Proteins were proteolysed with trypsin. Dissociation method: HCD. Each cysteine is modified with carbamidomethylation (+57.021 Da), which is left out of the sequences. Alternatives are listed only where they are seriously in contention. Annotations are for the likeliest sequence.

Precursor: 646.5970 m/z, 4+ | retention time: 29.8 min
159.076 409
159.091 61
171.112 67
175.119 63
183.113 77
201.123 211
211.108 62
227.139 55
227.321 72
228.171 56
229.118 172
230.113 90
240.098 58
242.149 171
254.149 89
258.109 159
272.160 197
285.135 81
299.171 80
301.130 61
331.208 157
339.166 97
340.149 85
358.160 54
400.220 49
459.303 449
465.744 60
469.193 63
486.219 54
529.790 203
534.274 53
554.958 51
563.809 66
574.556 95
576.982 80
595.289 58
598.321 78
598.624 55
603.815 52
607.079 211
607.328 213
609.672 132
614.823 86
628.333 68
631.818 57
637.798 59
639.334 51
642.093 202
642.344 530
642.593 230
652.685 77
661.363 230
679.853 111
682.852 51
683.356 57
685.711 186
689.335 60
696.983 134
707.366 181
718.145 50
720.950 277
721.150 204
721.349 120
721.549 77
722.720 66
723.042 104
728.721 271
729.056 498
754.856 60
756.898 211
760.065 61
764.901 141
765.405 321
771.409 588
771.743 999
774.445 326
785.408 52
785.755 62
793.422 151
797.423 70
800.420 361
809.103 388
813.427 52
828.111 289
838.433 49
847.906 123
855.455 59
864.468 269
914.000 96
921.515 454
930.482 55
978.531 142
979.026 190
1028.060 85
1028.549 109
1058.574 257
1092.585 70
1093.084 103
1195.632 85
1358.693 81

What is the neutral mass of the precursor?
In daltons, 2582.359, from (m/z − 1.00728) × 4.

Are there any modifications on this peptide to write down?
No, there is none to report.

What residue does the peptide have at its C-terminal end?
Lysine [K].

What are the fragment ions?
459.303 (y4), 661.363 (y6 +SD), 774.445 (y7 +I), 921.515 (y8 +F), 1058.574 (y9 +H), 529.790 (y9++), 1195.632 (y10 +H), 598.321 (y10++), 1358.693 (y11 +Y), 679.853 (y11++), 764.901 (y13++ +AV), 800.420 (y14++ +A), 864.468 (y15++ +K), 914.000 (y16++ +V), 609.672 (y16+++), 978.531 (y17++ +E), 652.685 (y17+++), 1028.060 (y18++ +V), 685.711 (y18+++), 1092.585 (y19++ +E), 728.721 (y19+++), 771.409 (y20+++ +Q), 809.103 (y21+++ +L), 607.079 (y21++++), 828.111 (y22+++ +G), 159.076 (b2 +TG), 272.160 (b3 +L), 400.220 (b4 +Q), 628.333 (b6 +EV), 563.809 (b11++), 554.958 (b15+++), 254.149 (b3-H2O), 838.433 (b8-H2O), 642.093 (precursor-H2O++++), 642.344 (precursor-NH3++++), 171.112 (internal GL), 183.113 (internal IS-H2O), 201.123 (internal IS), 211.108 (internal EV-H2O), 228.171 (internal VK), 229.118 (internal EV), 230.113 (internal QE-CO), 240.098 (internal QE-H2O), 242.149 (internal LQ), 258.109 (internal QE), 285.135 (internal HF), 299.171 (internal GLQ), 301.130 (internal YH), 340.149 (internal EVE-H2O), 358.160 (internal EVE), 486.219 (internal QEVE), 607.328 (y21++++ M+1), 642.593 (precursor-NH3++++ M+1), 729.056 (y19+++ M+1), 771.743 (y20+++ M+1), 979.026 (y17++ M+1), 1093.084 (y19++ M+1)

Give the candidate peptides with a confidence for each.
TGLQEVEVKAAVYHHFISDGVRK
Estimated confidence: 99%